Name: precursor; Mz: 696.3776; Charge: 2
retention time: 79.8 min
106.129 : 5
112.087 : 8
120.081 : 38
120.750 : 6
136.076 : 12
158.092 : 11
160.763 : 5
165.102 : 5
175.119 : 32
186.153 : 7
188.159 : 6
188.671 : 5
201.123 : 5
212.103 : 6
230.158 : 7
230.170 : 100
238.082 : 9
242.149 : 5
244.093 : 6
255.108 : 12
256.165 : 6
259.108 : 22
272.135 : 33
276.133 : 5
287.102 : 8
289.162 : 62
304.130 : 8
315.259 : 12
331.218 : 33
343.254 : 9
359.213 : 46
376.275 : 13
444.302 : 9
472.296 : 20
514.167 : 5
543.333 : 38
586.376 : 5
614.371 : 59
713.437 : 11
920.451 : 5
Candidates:
1. [TMT6plex]-EIAAVFQDNR, probability 99%
Elemental formula: C58[13C]4H99N16[15N]O19
Calculated monoisotopic mass: 1390.7408 Da
Mass error: -0.1 ppm
Intensity explained: 76%
Bond coverage: 7 of 9
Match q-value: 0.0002
Protein match: Large ribosomal subunit protein uL10m (MRPL10, Q7Z7H8)
Protein positions: 85-94
Organism: Homo sapiens
Precursor neutral mass: 1390.741 Da
Peak assignments:
* 175.119 = y1
* 289.162 = y2
* 920.451 = y8
* 359.213 = b1
* 472.296 = b2
* 543.333 = b3
* 614.371 = b4
* 713.437 = b5
* 158.092 = y1-NH3
* 272.135 = y2-NH3
* 331.218 = a1
* 444.302 = a2
* 586.376 = a4
* 242.149 = int(AAV)
* 244.093 = int(QD)
* 256.165 = int(IAA)
* 276.133 = int(FQ)
* 112.087 = immonium R-NH3
* 120.081 = immonium F
* 230.170 = tag ion

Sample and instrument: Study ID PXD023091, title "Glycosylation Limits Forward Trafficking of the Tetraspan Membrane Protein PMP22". Sample: Homo sapiens. The protease here was trypsin. Fragmentation technique: HCD.